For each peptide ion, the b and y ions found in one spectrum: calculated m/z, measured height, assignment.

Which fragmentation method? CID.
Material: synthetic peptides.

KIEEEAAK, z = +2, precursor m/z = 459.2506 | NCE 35
```text
676.315,100 <y6>
395.203,89 <y7²⁺>
789.399,29 <y7>
242.186,14 <b2>
771.388,12 <b7>
218.150,11 <y2>
700.351,7 <b6>
147.113,6 <y1>
386.198,5 <b7²⁺>
500.271,1 <b4>
```

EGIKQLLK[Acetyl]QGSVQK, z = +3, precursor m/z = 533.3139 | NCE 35
```text
521.816,100 <y9²⁺>
518.293,66 <y5>
646.352,51 <y6>
408.732,31 <y7²⁺>
476.795,31 <b8²⁺>
816.457,20 <y7>
726.414,18 <b13²⁺>
461.272,15 <y4>
465.274,14 <y8²⁺>
782.477,10 <b7>
649.893,8 <y11²⁺>
323.680,7 <y6²⁺>
374.240,5 <y3>
275.171,4 <y2>
391.742,4 <b7²⁺>
569.335,4 <b10²⁺>
669.393,4 <b6>
662.385,3 <b12²⁺>
585.846,2 <y10²⁺>
612.851,2 <b11²⁺>
706.435,2 <y12²⁺>
952.583,2 <b8>
300.155,1 <b3>
540.824,1 <b9²⁺>
```

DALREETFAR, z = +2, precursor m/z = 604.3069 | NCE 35
```text
546.793,100 <y9²⁺>
494.272,10 <y4>
752.357,8 <y6>
1033.495,7 <b9>
714.342,6 <b6>
623.315,5 <y5>
962.458,4 <b8>
511.275,3 <y8²⁺>
454.733,2 <y7²⁺>
456.257,2 <b4>
585.299,2 <b5>
815.389,2 <b7>
175.119,1 <y1>
393.224,1 <y3>
517.251,1 <b9²⁺>
```

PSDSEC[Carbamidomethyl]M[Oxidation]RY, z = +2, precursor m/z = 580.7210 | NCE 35
```text
490.184,100 <b8²⁺>
976.350,95 <y7>
645.248,83 <y4>
861.323,83 <y6>
1063.382,74 <y8>
300.119,46 <b3>
516.194,37 <b5>
774.291,33 <y5>
185.092,22 <b2>
338.182,22 <y2>
387.151,18 <b4>
485.218,18 <y3>
532.195,14 <y8²⁺>
676.224,9 <b6>
488.679,8 <y7²⁺>
823.260,4 <b7>
387.649,3 <y5²⁺>
979.361,3 <b8>
182.081,2 <y1>
323.128,2 <y4²⁺>
431.165,2 <y6²⁺>
```